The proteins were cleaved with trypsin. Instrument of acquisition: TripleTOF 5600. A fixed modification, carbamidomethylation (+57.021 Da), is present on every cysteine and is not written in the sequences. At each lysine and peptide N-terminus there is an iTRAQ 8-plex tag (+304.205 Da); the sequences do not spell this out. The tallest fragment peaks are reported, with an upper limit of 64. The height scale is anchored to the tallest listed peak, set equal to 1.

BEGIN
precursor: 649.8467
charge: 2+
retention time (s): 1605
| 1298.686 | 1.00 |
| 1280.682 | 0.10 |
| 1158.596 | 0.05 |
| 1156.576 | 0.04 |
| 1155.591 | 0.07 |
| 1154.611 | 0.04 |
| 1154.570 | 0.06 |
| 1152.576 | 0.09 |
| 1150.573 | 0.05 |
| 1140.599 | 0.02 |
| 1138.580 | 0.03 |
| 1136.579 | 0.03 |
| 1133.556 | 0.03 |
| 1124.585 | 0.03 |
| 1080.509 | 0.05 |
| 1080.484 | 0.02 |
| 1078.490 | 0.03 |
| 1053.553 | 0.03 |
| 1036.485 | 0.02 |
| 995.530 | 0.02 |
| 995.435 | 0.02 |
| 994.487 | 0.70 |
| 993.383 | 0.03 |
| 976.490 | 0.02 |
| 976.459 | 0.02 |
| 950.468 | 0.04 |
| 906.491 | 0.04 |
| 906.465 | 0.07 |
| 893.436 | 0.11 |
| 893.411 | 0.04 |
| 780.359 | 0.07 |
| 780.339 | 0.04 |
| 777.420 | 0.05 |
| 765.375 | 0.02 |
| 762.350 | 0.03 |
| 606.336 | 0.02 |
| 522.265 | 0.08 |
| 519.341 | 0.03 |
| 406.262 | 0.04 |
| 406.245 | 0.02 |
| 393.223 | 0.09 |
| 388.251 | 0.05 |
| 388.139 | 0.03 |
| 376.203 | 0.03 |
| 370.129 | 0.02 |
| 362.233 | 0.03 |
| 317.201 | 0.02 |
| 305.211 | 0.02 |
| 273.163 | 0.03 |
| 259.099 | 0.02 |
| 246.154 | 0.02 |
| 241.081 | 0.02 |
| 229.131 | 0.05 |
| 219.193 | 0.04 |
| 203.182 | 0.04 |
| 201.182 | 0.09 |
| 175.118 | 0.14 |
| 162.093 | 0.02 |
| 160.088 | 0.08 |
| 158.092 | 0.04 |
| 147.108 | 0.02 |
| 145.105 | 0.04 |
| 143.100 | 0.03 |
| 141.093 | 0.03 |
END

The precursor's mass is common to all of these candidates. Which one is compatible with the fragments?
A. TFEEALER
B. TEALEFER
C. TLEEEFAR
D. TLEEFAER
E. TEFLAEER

It's C: TLEEEFAR. How many b and y ions does each candidate match? 5 for A, 6 for B, 12 for C, 9 for D and 5 for E.

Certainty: 0.99
Fragment assignments:
175.118,y1
246.154,y2
393.223,y3
522.265,y4
780.359,y6
893.436,y7
406.262,b1
519.341,b2
777.420,b4
906.465,b5
1053.553,b6
1124.585,b7
158.092,y1-NH3
229.131,y2-NH3
376.203,y3-NH3
762.350,y6-H2O
1298.686,parent
305.211,whole tag